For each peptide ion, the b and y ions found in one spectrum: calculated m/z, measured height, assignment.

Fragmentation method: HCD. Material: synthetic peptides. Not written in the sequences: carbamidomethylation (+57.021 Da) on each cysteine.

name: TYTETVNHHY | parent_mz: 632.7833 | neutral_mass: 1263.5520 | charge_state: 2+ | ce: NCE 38
m/z;Abund;annotation
182.081;0.050;y1
265.118;0.620;b2
319.140;1.000;y2
366.166;0.100;b3
385.683;0.050;y6²⁺
450.204;0.030;y7²⁺
456.199;0.380;y3
473.717;0.020;b8²⁺
495.209;0.020;b4
500.728;0.060;y8²⁺
542.246;0.020;b9²⁺
570.242;0.320;y4
582.259;0.030;y9²⁺
669.310;0.200;y5
770.358;0.430;y6
899.401;0.190;y7
946.427;0.020;b8
1000.448;0.480;y8
//

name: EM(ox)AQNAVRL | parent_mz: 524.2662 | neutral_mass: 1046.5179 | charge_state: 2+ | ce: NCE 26
m/z;Abund;annotation
132.102;0.050;y1
277.085;0.200;b2
288.203;0.470;y2
348.122;0.060;b3
350.709;0.050;y6²⁺
386.227;0.070;y7²⁺
387.271;0.250;y3
458.309;0.380;y4
458.719;0.060;b8²⁺
459.745;0.060;y8²⁺
476.181;0.030;b4
572.352;0.750;y5
661.261;0.020;b6
700.410;0.370;y6
760.329;0.010;b7
771.447;1.000;y7
916.431;0.020;b8
//

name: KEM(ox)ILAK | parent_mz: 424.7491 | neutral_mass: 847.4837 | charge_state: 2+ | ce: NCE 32
m/z;Abund;annotation
147.113;1.000;y1
218.150;0.519;y2
258.145;0.115;b2
331.234;0.269;y3
444.318;0.115;y4
518.264;0.346;b4
631.348;0.212;b5
702.385;0.250;b6
720.396;0.308;y6
//

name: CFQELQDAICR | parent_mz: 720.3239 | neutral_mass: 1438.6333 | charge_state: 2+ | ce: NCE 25
m/z;Abund;annotation
175.119;0.177;y1
308.106;0.529;b2
335.150;0.441;y2
436.165;0.471;b3
448.234;0.294;y3
519.271;0.265;y4
565.208;0.471;b4
566.774;0.147;y9²⁺
634.298;0.588;y5
678.292;0.265;b5
762.356;1.000;y6
806.350;0.088;b6
875.440;0.794;y7
921.377;0.059;b7
992.414;0.088;b8
1004.483;0.824;y8
1105.498;0.059;b9
1132.542;0.676;y9
//

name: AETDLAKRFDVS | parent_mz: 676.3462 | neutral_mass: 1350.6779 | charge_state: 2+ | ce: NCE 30
m/z;Abund;annotation
201.087;0.684;b2
205.118;0.053;y2
302.135;0.105;b3
417.162;0.263;b4
468.269;0.211;y8²⁺
525.783;0.158;y9²⁺
530.246;0.105;b5
574.291;1.000;b10²⁺
576.306;0.895;y10²⁺
623.315;0.263;y5
623.825;0.263;b11²⁺
640.828;0.211;y11²⁺
751.410;0.316;y6
822.447;0.526;y7
935.531;0.263;y8
1050.558;0.211;y9
1147.574;0.105;b10
1151.605;0.316;y10
//

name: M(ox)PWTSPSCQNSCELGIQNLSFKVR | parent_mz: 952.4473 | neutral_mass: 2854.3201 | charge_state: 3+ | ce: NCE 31
m/z;Abund;annotation
175.119;0.400;y1
245.095;0.260;b2
274.187;0.220;y2
402.282;0.180;y3
431.175;0.340;b3
432.259;0.040;y7²⁺
496.288;0.080;y8²⁺
532.222;0.150;b4
549.351;0.200;y4
552.830;0.080;y9²⁺
581.341;0.120;y10²⁺
619.254;0.220;b5
636.383;0.490;y5
637.883;0.120;y11²⁺
749.467;0.210;y6
803.339;0.090;b7
863.510;0.500;y7
882.957;0.040;y15²⁺
963.370;0.120;b8
991.568;0.810;y8
1070.517;0.080;y18²⁺
1091.428;0.080;b9
1104.652;0.230;y9
1119.044;0.300;y19²⁺
1161.674;1.000;y10
1213.084;0.120;y21²⁺
1274.758;0.250;y11
1403.801;0.160;y12
1563.831;0.100;y13
1650.863;0.060;y14
//

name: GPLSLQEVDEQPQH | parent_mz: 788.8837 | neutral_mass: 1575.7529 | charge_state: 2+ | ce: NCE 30
m/z;Abund;annotation
155.081;0.050;b2
156.077;0.310;y1
268.166;0.080;b3
355.198;0.520;b4
381.188;1.000;y3
468.282;0.360;b5
509.247;0.050;y4
638.289;0.130;y5
725.383;0.090;b7
753.316;0.350;y6
824.451;0.060;b8
852.385;0.270;y7
981.427;0.460;y8
1109.486;0.550;y9
1222.570;0.400;y10
//